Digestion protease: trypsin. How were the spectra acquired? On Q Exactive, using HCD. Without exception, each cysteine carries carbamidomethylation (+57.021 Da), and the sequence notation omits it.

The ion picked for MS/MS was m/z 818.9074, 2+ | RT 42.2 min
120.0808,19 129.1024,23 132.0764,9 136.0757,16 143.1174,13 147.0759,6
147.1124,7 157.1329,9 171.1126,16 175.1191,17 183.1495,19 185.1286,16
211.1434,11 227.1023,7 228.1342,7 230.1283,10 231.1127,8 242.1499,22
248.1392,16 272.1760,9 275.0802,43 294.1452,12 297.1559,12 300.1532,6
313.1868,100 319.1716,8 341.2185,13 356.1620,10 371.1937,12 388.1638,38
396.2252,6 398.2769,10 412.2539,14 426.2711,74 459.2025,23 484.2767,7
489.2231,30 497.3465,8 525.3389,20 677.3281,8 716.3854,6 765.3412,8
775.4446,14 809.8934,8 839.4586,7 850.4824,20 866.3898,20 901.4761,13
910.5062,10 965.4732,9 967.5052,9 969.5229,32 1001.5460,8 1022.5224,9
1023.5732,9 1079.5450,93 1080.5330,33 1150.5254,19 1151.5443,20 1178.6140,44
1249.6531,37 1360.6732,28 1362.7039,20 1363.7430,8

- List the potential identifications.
  NCLAVGGDAAYLISGR
Probability correct: 0.99

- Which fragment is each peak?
  1079.55: y11
1178.61: y12
275.08: b2
388.16: b3
1249.65: y13
459.20: b4
850.48: y8
175.12: y1
136.08: Y immonium
341.22: internal LAVG
1022.52: y10
319.17: y3
228.13: internal AVG

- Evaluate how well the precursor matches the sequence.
  m/z (calc) = 818.9092; error = -2.2 ppm.

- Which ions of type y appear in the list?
  y1, y3, y8, y10, y11, y12 and y13.

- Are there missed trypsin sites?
  The peptide contains none.

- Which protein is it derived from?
  Electron transfer flavoprotein small subunit (etfB, E6MI06, Pseudoramibacter alactolyticus), residues 73 to 88.